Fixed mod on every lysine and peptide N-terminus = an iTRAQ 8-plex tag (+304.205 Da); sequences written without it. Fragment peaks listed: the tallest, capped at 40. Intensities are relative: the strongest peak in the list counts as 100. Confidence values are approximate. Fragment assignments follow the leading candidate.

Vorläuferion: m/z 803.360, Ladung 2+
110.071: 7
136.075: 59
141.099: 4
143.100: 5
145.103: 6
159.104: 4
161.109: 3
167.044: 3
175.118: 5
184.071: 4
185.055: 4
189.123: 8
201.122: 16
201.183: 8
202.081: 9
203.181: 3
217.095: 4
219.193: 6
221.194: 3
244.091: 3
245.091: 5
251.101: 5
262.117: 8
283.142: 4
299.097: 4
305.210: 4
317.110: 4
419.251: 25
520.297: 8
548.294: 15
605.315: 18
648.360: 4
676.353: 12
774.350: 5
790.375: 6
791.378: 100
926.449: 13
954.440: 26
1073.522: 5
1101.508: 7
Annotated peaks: y2 = 189.123, b1 = 419.251, b2 = 548.294, b3 = 605.315, b4 = 676.353, b5 = 791.378, b6 = 954.440, b7 = 1101.508, b5-NH3 = 774.350, a2 = 520.297, a4 = 648.360, a6 = 926.449, int. NS-H2O = 184.071, int. NS = 202.081, int. GAD = 244.091, int. FN = 262.117, immonium Y = 136.075, tag ion = 305.210
Peptide: NEGADYFNSDIG - confident
Modifications: only the fixed ones
Elemental formula: C62[13C]7H100N17[15N]O26
Protein: Ribulose bisphosphate carboxylase large chain (rbcL, Q9TK52)
Residues: 435-446
Peptide ends: one end was not made by the enzyme
Order not shown by the fragments: N8-D10, I11-G12

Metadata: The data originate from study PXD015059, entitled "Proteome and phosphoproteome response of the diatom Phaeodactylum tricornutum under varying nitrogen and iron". Biological source: Phaeodactylum tricornutum. Sample conditions: material: cells. Digest: trypsin. Instrument | LTQ Orbitrap Velos.